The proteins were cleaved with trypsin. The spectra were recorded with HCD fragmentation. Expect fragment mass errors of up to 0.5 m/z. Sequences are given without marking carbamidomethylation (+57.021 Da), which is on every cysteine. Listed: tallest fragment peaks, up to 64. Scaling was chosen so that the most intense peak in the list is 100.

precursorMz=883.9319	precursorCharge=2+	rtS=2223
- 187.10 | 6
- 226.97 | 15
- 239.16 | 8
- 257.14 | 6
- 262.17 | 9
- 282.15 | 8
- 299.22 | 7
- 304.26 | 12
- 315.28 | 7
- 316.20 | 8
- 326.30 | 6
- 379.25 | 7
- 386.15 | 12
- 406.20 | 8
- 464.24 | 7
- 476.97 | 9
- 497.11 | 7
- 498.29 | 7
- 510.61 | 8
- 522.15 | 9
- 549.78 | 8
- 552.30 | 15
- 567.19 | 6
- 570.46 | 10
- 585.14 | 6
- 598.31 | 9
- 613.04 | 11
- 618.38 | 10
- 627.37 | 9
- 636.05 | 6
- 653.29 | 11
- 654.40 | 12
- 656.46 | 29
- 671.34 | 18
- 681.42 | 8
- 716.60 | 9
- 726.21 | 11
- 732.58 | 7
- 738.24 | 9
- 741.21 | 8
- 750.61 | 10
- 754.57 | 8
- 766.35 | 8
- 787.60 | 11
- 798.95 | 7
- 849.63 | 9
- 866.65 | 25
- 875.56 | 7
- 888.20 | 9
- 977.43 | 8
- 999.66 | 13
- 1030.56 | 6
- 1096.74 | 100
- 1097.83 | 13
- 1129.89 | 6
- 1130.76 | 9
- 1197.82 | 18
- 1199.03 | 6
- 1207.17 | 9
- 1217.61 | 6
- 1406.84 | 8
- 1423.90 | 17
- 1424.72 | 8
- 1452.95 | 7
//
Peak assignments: y(10) = 999.66; y(11) = 1096.74; y(12) = 1197.82; y(14) = 1423.90; b(3) = 257.14; b(6) = 570.46; b(7) = 671.34; b(3)-H2O = 239.16; b(4)-H2O = 326.30; b(6)-H2O = 552.30; b(7)-NH3 = 654.40; b(8)-H2O = 750.61; a(4) = 316.20; y(11) isotope = 1097.83
Putative peptide: QGASPETPPSEAGTNPVK
P(correct): 90%
PTMs: none
Monoisotopic mass: 1765.8483 Da
Explained intensity: 36%
Neutral mass: 1765.849 Da